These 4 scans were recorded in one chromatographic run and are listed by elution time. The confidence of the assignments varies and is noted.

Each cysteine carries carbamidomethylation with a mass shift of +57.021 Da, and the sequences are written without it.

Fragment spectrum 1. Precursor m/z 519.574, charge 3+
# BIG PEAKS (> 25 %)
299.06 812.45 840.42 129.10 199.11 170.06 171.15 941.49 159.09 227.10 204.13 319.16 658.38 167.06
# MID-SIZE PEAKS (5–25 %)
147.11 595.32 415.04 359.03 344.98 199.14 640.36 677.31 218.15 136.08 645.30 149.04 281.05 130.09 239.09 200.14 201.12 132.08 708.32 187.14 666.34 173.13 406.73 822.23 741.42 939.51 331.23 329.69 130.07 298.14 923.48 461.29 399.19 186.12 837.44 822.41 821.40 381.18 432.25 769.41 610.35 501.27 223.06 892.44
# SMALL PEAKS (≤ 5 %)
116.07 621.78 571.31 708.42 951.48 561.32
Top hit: WQEEM[Oxidation]ELYRQ[Deamidated]K (moderate)
Fragment matches: {"y1 +K": 147.11, "y3 +RQ[Deamidated]": 432.25, "y4 +Y": 595.32, "y6 +EL": 837.44, "y9(2+) +EEM[Oxidation]": 621.78, "y1-H2O": 129.10, "y1-NH3": 130.09, "y2-NH3(2+)": 130.07, "Imm-Y": 136.08, "Imm-W": 159.09}

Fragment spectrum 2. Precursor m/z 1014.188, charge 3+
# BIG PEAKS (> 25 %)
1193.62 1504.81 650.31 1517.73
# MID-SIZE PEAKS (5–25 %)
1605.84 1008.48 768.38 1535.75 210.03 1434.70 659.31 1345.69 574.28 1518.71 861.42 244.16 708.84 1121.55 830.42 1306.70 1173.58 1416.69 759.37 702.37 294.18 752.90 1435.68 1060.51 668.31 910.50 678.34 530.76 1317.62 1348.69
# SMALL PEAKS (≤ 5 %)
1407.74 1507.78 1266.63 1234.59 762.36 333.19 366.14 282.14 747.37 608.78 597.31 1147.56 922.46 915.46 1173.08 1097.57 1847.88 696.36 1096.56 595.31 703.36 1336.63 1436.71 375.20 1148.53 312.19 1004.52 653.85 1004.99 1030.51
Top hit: MPDASLTSSVLSGASLTDSTSSATLSIPDVK selected as M+2 (very low)
Fragment matches: {"b14": 1317.62, "b16 +SL": 1517.73}

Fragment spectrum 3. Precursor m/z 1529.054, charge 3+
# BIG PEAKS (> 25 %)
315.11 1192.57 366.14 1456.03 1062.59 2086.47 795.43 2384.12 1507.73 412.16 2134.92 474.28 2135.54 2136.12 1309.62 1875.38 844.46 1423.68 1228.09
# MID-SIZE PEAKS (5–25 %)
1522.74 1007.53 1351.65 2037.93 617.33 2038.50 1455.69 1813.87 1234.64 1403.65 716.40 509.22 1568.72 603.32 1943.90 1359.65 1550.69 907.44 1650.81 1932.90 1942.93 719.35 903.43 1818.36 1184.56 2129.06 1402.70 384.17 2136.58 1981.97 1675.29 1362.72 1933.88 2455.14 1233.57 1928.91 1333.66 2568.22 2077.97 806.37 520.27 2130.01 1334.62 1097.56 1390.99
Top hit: CGPPPPIDNGDITSFPLSVYAPASSVEYQCQNLYQLEGNKR selected as M+3 (high)
Fragment matches: {"y4": 474.28, "y5 +E": 603.32, "y6 +L": 716.40, "y7 +Q": 844.46, "y8 +Y": 1007.53, "y10 +NL": 1234.64, "y11 +Q": 1362.72, "y12 +C": 1522.74, "y13 +Q": 1650.81, "y14 +Y": 1813.87, "y14(2+)": 907.44, "y15 +E": 1942.93, "y20": 2384.12, "y20(2+)": 1192.57, "y21 +A": 2455.14, "y21(2+)": 1228.09, "y22(2+) +Y": 1309.62, "y26(2+)": 1507.73, "y29(2+) +TSF": 1675.29, "b3 +CGP": 315.11, "b4 +P": 412.16, "b5 +P": 509.22, "b7 +PI": 719.35, "b12": 1233.57, "b13 +T": 1334.62, "b15 +SF": 1568.72, "b14-H2O": 1403.65, "b15-H2O": 1550.69, "a4": 384.17, "internal-PPPID": 520.27, "internal-PPPPID": 617.33}

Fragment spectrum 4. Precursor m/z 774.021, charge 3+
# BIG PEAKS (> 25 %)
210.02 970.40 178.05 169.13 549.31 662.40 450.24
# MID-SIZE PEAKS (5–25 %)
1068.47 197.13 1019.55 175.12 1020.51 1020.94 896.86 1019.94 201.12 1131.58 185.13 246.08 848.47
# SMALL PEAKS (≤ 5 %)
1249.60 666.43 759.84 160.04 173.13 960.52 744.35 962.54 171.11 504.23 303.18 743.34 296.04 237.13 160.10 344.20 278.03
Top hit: ALPVFCDMDTEGGGWLVFQR and a sodium ion in place of a proton (+21.982 Da), position not fixed by the fragments (high)
Protein match: Ficolin-3 (FCN3, O75636)
Fragment matches: {"y1 +R": 175.12, "y2 +Q": 303.18, "y3 +F": 450.24, "y4 +V": 549.31, "y5 +L": 662.40, "y6 +W": 848.47, "y15(2+)": 896.86, "y16(2+) +F": 970.40, "y17(2+) +V": 1019.94, "y18(2+) +P": 1068.47, "b2 +AL": 185.13, "internal-PV-CO": 169.13, "internal-PV": 197.13, "internal-PVF": 344.20, "internal-PVFC": 504.23}

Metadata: Species: Homo sapiens. Plasma depleted of six abundant proteins (Hu6 affinity cartridge), short SDS-PAGE migration, single band excised, trypsin digestion, label-free LC-MS/MS on Q Exactive HF. Sample details: material: depleted plasma; time: baseline; treatment: none (pre-treatment); clinical group: axial spondyloarthritis, responder. The digestion used trypsin. MS used: Q Exactive HF.